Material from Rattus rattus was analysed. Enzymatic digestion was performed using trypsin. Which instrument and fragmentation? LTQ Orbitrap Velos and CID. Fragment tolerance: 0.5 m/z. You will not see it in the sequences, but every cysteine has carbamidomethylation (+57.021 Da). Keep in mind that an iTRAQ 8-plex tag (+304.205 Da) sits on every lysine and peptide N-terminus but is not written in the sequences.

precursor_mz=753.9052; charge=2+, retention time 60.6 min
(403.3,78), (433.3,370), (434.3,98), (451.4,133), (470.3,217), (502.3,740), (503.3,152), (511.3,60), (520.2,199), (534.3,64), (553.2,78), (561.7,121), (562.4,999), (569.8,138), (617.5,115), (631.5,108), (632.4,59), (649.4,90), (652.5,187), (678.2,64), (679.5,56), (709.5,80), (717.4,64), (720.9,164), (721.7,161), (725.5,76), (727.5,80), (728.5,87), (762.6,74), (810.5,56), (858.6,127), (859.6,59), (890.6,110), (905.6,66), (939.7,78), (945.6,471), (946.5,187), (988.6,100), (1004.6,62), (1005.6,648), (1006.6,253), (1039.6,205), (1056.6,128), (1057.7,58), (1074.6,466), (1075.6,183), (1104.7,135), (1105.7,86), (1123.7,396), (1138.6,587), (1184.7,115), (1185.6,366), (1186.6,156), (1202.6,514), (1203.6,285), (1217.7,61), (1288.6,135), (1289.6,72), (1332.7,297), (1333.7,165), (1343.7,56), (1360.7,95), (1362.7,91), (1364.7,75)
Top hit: QESLQDVLDR
Confidence in the match: confident
Modifications: only the fixed ones; Calculated mass: 1505.7992 Da; Matched intensity: 53%; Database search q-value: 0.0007; Neutral mass: 1505.796 Da; Stretches of unproven order: none
Labelled peaks: 403.3 is y3, 433.3 is b1, 434.3 is b1 13C, 502.3 is y4, 503.3 is y4 13C, 534.3 is a2, 562.4 is b2, 617.5 is y5, 649.4 is b3, 762.6 is b4, 858.6 is y7, 859.6 is y7 13C, 890.6 is b5, 945.6 is y8, 946.5 is y8 13C, 988.6 is b6-NH3, 1005.6 is b6, 1006.6 is b6 13C, 1056.6 is y9-H2O, 1057.7 is y9-H2O 13C, 1074.6 is y9, 1075.6 is y9 13C, 1104.7 is b7, 1105.7 is b7 13C, 1217.7 is b8, 1332.7 is b9, 1333.7 is b9 13C